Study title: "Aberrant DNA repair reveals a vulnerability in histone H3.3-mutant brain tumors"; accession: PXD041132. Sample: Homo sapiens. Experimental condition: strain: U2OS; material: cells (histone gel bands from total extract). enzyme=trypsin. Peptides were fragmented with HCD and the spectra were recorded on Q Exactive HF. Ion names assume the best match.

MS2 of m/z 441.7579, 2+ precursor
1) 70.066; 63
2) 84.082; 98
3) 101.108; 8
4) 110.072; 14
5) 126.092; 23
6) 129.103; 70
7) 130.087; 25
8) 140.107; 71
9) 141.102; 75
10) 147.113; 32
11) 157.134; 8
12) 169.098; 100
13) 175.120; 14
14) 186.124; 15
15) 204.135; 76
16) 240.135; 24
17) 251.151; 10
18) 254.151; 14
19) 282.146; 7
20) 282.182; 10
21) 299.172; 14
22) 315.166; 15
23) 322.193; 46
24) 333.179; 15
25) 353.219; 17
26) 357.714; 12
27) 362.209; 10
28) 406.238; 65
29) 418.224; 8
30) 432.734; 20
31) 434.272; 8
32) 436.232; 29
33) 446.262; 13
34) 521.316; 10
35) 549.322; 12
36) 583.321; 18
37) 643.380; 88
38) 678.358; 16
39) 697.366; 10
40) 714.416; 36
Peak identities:
ion	m/z
y1 +K	147.11
y2 +G	204.14
y4 +AS	362.21
y6 +PK(+56.03)	643.38
y6^2	322.19
y7 +A	714.42
y7^2	357.71
y8^2 +P	406.24
b2 +AP	169.10
b3 +A	240.14
y1-H2O	129.10
y1-NH3	130.09
y2-H2O	186.12
a2	141.10
internal PK(+56.03)	282.18
internal APK(+56.03)	353.22
immonium P	70.07
immonium K-NH3	84.08
immonium K	101.11
Likeliest peptide: APAPK(+56.03)ASGK (85%); alternatively another sequence or form (15%)
Precursor mass error: +4.7 ppm; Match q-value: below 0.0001; From protein: Large ribosomal subunit protein eL14 (RPL14, P50914); Taxon: Homo sapiens; Precursor neutral mass: 881.501 Da